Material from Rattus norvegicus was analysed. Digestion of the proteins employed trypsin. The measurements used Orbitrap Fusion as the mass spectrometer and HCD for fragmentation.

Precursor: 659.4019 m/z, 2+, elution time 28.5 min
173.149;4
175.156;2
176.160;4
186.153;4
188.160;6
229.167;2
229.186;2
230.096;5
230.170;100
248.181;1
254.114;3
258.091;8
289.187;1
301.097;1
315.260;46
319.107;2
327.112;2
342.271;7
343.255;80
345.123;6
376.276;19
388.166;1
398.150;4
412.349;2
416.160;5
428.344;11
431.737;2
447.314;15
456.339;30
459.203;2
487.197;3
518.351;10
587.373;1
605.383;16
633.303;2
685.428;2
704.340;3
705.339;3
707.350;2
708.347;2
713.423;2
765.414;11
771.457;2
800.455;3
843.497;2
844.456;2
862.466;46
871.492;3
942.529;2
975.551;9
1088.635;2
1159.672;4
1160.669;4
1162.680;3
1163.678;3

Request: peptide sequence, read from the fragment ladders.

A precursor at m/z 659.4019 with charge 2+ means a neutral mass of 1316.789 Da.

For the y series, read from the C-terminus and start from water plus a proton (19.018):
y1 376.276: +357.258 = K(+229.16)
y2 447.314: +71.038 = A
y3 518.351: +71.037 = A
y4 605.383: +87.032 = S
y5 765.414: +160.031 = C(+57.02)
y6 862.466: +97.052 = P
y7 975.551: +113.085 = L/I
Step from the final y ion to the whole peptide (MH+): 342.25 = L/I with the terminal +229.16

b series, N-terminal residue first, counted from a proton (1.007):
b1 343.255: +342.248 = L/I with the terminal +229.16
b2 456.339: +113.084 = L/I
b4 713.423: +257.084 = tentatively C(+57.02) + P, or E + Q, order unknown
b5 800.455: +87.032 = S
b6 871.492: +71.037 = A
b7 942.529: +71.037 = A
Between the last b ion and the whole peptide (MH+ - H2O): 357.26 = K(+229.16)

Answer: the peptide is [TMT6plex]-LLPC[Carbamidomethyl]SAAK[TMT6plex], with calculated mass 1316.789 Da. Note that the steps do not separate L from I.

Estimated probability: 99%
Peak annotations: 230.096 -> internal-PC[Carbamidomethyl]-CO; 230.170 -> intact tag; 258.091 -> internal-PC[Carbamidomethyl]; 301.097 -> internal-C[Carbamidomethyl]SA-H2O; 315.260 -> a1; 319.107 -> internal-C[Carbamidomethyl]SA; 327.112 -> internal-PC[Carbamidomethyl]S-H2O; 343.255 -> b1; 345.123 -> internal-PC[Carbamidomethyl]S; 376.276 -> y1; 416.160 -> internal-PC[Carbamidomethyl]SA; 428.344 -> a2; 431.737 -> y6(2+); 447.314 -> y2; 456.339 -> b2; 487.197 -> internal-PC[Carbamidomethyl]SAA; 518.351 -> y3; 587.373 -> y4-H2O; 605.383 -> y4; 685.428 -> a4; 713.423 -> b4; 765.414 -> y5; 800.455 -> b5; 843.497 -> a6; 844.456 -> y6-H2O; 862.466 -> y6; 871.492 -> b6; 942.529 -> b7; 975.551 -> y7